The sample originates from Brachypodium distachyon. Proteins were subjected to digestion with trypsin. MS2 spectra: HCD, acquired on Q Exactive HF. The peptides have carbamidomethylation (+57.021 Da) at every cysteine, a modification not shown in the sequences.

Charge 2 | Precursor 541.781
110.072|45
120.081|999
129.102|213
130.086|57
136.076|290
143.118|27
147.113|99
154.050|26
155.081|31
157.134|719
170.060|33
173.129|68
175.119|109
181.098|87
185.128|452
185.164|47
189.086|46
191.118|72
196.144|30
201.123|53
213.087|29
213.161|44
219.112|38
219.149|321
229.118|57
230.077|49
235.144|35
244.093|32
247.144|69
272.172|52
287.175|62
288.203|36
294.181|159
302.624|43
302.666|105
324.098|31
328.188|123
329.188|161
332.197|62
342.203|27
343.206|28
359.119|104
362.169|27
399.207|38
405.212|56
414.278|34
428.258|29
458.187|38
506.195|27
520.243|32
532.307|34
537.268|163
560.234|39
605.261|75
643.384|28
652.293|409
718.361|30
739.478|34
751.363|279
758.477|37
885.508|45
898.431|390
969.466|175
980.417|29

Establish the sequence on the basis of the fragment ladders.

Charge 2+ and m/z 541.781 put the neutral mass of the precursor at 1081.547 Da.

The y series is read from the C-terminus and starts from water plus a proton (19.018):
y1 147.113: +128.095 = K
y2 294.181: +147.068 = F
y4 537.268: +243.087 = tentatively D + Q, or E + N, or G + W, order unknown
y5 652.293: +115.025 = D
y6 751.363: +99.070 = V
y7 898.431: +147.068 = F
y8 969.466: +71.035 = A
Subtract the last y ion from the whole peptide (MH+): 113.09 = L/I

b series, reading in from the N-terminus, initial value a proton (1.007):
b2 185.128: +184.121 = tentatively A + L/I, order unknown
b3 332.197: +147.069 = F

The steps fix LAFVD(243.087 Da)FK, where a mass stands for residues that they leave open. Leu and Ile weigh the same, so both are written L.

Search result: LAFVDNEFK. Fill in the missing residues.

NE weighs 243.086, for the gap of 243.087.
Calculated mass 1081.544 Da; observed 1081.547 Da.

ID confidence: very strong, 99%
Matched peaks:
120.081 imm. F
129.102 y1-H2O
130.086 y1-NH3
147.113 y1
157.134 a2
185.128 b2
191.118 AF-CO internal
219.112 AF internal
219.149 FV-CO internal
230.077 DN internal
244.093 NE internal
247.144 FV internal
294.181 y2
332.197 b3
359.119 DNE internal
362.169 FVD internal
405.212 y3-H2O
458.187 VDNE internal
520.243 y4-NH3
537.268 y4
652.293 y5
751.363 y6
898.431 y7
969.466 y8